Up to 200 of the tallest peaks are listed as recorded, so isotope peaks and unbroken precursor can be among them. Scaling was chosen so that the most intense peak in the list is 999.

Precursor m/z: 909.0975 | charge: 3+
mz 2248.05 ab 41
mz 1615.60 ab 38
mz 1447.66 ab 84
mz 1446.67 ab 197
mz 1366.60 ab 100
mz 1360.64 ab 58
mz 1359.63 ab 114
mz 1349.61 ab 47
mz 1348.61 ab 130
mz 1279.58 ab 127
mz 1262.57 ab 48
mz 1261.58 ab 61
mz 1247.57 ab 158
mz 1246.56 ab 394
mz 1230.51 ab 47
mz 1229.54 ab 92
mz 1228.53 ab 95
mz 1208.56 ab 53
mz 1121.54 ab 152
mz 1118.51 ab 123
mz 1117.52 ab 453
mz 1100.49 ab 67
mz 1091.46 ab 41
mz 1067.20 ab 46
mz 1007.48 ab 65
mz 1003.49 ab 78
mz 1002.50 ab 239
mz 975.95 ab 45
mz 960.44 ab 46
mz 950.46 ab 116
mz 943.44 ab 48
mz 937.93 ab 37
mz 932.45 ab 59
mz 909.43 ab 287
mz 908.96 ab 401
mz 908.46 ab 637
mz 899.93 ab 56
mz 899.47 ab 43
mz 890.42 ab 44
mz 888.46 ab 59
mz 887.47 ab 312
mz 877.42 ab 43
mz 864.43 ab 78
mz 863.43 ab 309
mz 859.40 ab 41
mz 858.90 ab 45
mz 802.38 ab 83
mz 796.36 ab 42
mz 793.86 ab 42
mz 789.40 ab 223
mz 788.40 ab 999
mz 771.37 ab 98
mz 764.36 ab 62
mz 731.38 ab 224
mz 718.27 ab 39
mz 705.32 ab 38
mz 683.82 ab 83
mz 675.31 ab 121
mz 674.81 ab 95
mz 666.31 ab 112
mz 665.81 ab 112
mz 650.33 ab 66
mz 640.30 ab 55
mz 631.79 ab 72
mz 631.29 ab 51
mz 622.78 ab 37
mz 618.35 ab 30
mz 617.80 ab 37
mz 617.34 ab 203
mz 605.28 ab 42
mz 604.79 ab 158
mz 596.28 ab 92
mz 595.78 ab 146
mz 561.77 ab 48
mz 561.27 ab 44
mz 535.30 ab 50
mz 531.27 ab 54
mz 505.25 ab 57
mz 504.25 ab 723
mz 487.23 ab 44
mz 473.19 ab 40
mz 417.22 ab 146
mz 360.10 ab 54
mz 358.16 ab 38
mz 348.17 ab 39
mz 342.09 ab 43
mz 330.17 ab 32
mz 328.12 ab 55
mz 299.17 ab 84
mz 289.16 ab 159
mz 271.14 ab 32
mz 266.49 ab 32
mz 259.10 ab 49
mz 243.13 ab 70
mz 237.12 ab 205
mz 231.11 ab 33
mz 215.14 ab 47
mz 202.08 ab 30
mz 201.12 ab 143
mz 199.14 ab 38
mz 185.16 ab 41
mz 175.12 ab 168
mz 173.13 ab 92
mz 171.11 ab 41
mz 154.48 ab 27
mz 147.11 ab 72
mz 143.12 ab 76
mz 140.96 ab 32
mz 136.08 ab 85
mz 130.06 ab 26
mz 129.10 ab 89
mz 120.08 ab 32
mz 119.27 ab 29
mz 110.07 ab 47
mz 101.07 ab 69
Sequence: GLQVHDNVSGNSASLEDDVGNISQNR
Chance of being right: 0.99
Modified residues: none
Molecular formula: C109H177N37O45
Calculated mass: 2724.2699 Da
Bonds covered: 23 of 25
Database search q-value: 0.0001
Source protein: RING-type E3 ubiquitin transferase (AXG93_773s1470, A0A176W9Z3)
Species: Marchantia polymorpha
Explained peaks: 788.40: y7, 504.25: y4, 1117.52: y10, 1246.56: y11, 887.47: y8, 863.43: b8, 1002.50: y9, 731.38: y6, 789.40: y7 M+1, 617.34: y5, 1446.67: y13, 175.12: y1, 289.16: y2, 604.79: b12(2+), 1247.57: y11 M+1, 1121.54: b11, 417.22: y3, 595.78: b12-H2O(2+), 201.12: internal-SL, 1348.61: b14-H2O, 1279.58: b13, 675.31: b14-NH3(2+), 950.46: b9, 771.37: y7-NH3, 674.81: b14-H2O(2+), 596.28: b12-H2O(2+) M+1, 173.13: internal-SL-CO, 299.17: b3, 683.82: b14(2+), 864.43: b8 M+1, 1003.49: y9 M+1, 143.12: a2, 631.79: b13-NH3(2+), 243.13: internal-LE, 101.07: imm Q, 1100.49: y10-NH3, 650.33: b6, 1007.48: b10, 764.36: b7, 1261.58: b13-H2O, 932.45: b9-H2O, 640.30: b13(2+), 360.10: internal-EDD, 1208.56: b12, 631.29: b13-H2O(2+), 535.30: b5, 259.10: internal-SGN, 561.77: b11(2+) M+1, 110.07: imm H, 215.14: internal-LE-CO, 1349.61: b14-H2O M+1, 960.44: b19-H2O(2+), 487.23: y4-NH3, 561.27: b11(2+), 342.09: internal-EDD-H2O, 605.28: b12(2+) M+1, 796.36: b16-NH3(2+), 171.11: b2, 358.16: internal-LED, 271.14: internal-VGN, 330.17: internal-SLE, 618.35: y5 M+1, 202.08: internal-NS

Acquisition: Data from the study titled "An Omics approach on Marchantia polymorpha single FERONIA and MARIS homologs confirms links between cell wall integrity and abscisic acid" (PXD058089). Species of origin: Marchantia polymorpha. Experimental condition: run type: fraction series; material: thallus with rhizoids; pooled conditions: Tak-1, Tak-2, Mpfer-1, Mpmri-1; extract: strong cation exchange fractionation; fraction: SCX fraction 7. The protein sample was treated with trypsin for digestion. Run on Q Exactive Plus, fragmented with HCD.